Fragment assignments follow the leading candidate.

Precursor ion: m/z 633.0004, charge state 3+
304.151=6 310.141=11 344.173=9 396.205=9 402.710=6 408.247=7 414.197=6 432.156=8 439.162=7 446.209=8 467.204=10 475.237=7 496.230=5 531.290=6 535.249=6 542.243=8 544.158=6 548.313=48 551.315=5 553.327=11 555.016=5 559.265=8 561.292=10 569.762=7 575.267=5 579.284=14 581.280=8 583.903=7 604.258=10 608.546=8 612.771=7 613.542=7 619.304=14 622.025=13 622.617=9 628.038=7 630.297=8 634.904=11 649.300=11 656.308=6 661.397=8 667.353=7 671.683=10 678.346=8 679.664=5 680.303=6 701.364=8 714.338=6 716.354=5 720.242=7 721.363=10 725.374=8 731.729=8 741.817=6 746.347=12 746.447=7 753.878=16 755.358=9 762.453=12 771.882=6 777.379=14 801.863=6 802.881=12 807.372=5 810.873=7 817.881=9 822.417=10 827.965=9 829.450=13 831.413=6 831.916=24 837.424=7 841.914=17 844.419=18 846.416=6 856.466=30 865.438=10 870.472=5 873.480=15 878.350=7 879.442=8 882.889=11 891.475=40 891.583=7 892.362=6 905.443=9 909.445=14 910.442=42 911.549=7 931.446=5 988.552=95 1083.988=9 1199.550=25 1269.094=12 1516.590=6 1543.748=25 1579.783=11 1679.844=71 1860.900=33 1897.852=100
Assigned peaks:
- 402.710: b(8)-18(2+)
- 414.197: PQTS internal
- 531.290: y(4)-17
- 548.313: y(4)
- 559.265: b(11)-18(2+)
- 661.397: y(5)
- 701.364: y(12)(2+)
- 721.363: b(7)
- 762.453: y(6)
- 771.882: b(15)-17(2+)
- 822.417: b(8)
- 827.965: y(14)(2+)
- 856.466: y(15)(2+)
- 873.480: y(7)-18
- 891.475: y(7)
- 909.445: b(9)
- 988.552: y(8)
Top candidate: GQGPRPQTSPETLPLYR
Match confidence: very high
Modified residues: none
Formula: C83H133N25O26
Calculated mass: 1895.9854 Da
Precursor mass error: -3.2 ppm
Cleavages seen: 10 of 16
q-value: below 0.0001
Protein's organism: Homo sapiens
Observed mass: 1895.979 Da
Order not fixed by the main ion series: G1-Q2, P4-R5, P6-Q7, P14-R17

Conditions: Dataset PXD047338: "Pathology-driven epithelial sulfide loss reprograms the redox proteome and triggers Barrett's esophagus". Sample species: Homo sapiens. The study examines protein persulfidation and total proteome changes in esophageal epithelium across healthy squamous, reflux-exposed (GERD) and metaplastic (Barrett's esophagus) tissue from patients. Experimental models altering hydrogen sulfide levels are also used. Proteins were subjected to digestion with trypsin. Instrument: timsTOF Pro 2.